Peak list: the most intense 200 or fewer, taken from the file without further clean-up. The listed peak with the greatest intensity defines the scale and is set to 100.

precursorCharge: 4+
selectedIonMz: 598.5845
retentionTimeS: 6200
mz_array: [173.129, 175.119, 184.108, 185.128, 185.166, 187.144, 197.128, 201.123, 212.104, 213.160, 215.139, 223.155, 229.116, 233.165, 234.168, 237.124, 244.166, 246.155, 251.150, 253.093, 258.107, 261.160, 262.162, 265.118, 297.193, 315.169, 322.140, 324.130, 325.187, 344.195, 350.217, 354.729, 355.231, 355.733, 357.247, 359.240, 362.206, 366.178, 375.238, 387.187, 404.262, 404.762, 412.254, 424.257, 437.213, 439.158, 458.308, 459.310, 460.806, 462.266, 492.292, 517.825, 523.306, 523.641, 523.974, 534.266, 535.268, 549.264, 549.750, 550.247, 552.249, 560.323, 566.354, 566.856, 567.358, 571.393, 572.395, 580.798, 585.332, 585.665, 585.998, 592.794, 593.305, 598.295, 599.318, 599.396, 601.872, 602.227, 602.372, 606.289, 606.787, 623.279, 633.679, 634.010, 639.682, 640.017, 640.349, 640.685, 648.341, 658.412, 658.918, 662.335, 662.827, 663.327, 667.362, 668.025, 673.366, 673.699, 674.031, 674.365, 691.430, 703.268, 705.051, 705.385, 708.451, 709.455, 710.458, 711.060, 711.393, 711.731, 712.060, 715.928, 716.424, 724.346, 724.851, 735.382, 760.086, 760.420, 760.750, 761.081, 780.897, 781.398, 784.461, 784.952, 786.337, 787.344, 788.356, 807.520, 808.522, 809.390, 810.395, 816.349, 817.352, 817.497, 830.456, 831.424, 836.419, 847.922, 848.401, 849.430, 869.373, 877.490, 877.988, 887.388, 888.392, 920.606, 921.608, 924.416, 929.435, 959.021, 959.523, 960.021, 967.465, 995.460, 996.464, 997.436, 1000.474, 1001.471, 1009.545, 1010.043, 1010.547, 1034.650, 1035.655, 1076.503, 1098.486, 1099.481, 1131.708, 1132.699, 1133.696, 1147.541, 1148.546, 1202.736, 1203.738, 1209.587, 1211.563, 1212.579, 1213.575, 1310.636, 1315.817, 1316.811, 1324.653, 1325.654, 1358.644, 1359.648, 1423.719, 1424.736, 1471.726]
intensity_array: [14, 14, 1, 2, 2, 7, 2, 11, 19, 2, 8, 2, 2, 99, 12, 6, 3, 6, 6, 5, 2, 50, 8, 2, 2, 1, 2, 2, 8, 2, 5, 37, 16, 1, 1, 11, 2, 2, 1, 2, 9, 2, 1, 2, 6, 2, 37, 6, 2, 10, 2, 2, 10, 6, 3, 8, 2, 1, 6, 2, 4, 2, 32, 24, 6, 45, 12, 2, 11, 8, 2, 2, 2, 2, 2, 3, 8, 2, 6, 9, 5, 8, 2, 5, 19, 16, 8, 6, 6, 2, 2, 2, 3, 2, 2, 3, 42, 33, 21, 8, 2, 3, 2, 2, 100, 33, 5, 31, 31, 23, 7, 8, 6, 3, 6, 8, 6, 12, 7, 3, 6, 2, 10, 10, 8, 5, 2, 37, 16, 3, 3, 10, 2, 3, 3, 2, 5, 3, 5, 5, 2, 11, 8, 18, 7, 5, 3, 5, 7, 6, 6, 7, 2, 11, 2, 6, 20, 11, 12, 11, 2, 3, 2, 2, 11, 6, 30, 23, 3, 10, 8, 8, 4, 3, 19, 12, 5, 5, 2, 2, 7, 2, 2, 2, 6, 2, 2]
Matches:
- IFITYGEHDLAPNIVHLVLAR - very high
Modified residues: none; Molecular formula: C112H175N29O29; Monoisotopic mass: 2390.3111 Da; Matched intensity: 73%; Bond coverage: 19 of 20; Observed mass: 2390.309 Da
Ions assigned:
m/z 175.119: y1
m/z 184.108: internal PN-CO
m/z 185.128: internal LA
m/z 185.166: internal IV-CO
m/z 187.144: internal IT-CO
m/z 197.128: internal IT-H2O
m/z 201.123: internal DL-CO
m/z 212.104: internal PN
m/z 213.160: internal IV
m/z 215.139: internal IT
m/z 223.155: internal HL-CO
m/z 229.116: internal DL
m/z 233.165: a2
m/z 234.168: a2 13C
m/z 237.124: internal TY-CO
m/z 246.155: y2
m/z 251.150: internal HL
m/z 253.093: internal HD
m/z 261.160: b2
m/z 262.162: b2 13C
m/z 265.118: internal TY
m/z 322.140: internal TYG
m/z 324.130: internal GEH
m/z 325.187: internal PNI
m/z 344.195: internal FIT-H2O
m/z 350.217: internal IVH
m/z 354.729: y6++
m/z 355.231: y6++ 13C
m/z 355.733: y6++ 13C2
m/z 359.240: y3
m/z 362.206: internal FIT
m/z 366.178: internal HDL
m/z 404.262: y7++
m/z 404.762: y7++ 13C
m/z 424.257: internal PNIV
m/z 437.213: internal HDLA
m/z 439.158: internal GEHD
m/z 458.308: y4
m/z 459.310: y4 13C
m/z 460.806: y8++
m/z 517.825: y9++
m/z 523.306: y14+++
m/z 523.641: y14+++ 13C
m/z 523.974: y14+++ 13C2
m/z 566.354: y10++
m/z 566.856: y10++ 13C
m/z 567.358: y10++ 13C2
m/z 571.393: y5
m/z 572.395: y5 13C
m/z 585.332: y16+++
m/z 585.665: y16+++ 13C
m/z 585.998: y16+++ 13C2
m/z 601.872: y11++
m/z 602.372: y11++ 13C
m/z 639.682: y17+++
m/z 640.017: y17+++ 13C
m/z 640.349: y17+++ 13C2
m/z 640.685: y17+++ 13C3
m/z 658.412: y12++
m/z 658.918: y12++ 13C
m/z 673.366: y18+++
m/z 673.699: y18+++ 13C
m/z 674.031: y18+++ 13C2
m/z 674.365: y18+++ 13C3
m/z 691.430: y6-NH3
m/z 708.451: y6
m/z 709.455: y6 13C
m/z 710.458: y6 13C2
m/z 711.060: y19+++
m/z 711.393: y19+++ 13C
m/z 711.731: y19+++ 13C2
m/z 712.060: y19+++ 13C3
m/z 715.928: y13++
m/z 716.424: y13++ 13C
m/z 760.086: y20+++
m/z 760.420: y20+++ 13C
m/z 760.750: y20+++ 13C2
m/z 761.081: y20+++ 13C3
m/z 784.461: y14++
m/z 807.520: y7
m/z 808.522: y7 13C
m/z 877.490: y16++
m/z 877.988: y16++ 13C
m/z 920.606: y8
m/z 921.608: y8 13C
m/z 959.021: y17++
m/z 959.523: y17++ 13C
m/z 960.021: y17++ 13C2
m/z 1009.545: y18++
m/z 1010.043: y18++ 13C
m/z 1010.547: y18++ 13C2
m/z 1034.650: y9
m/z 1035.655: y9 13C
m/z 1076.503: b9
m/z 1131.708: y10
m/z 1202.736: y11
m/z 1203.738: y11 13C
m/z 1315.817: y12
m/z 1316.811: y12 13C
m/z 1471.726: b13

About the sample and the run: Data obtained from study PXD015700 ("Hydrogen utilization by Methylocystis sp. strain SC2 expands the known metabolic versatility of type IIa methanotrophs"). The analysed material came from Methylocystis hydrogenophila. Sample conditions: strain: SC2; material: cells. Proteins were cut into peptides with trypsin. Measurements were performed with Q Exactive as the instrument.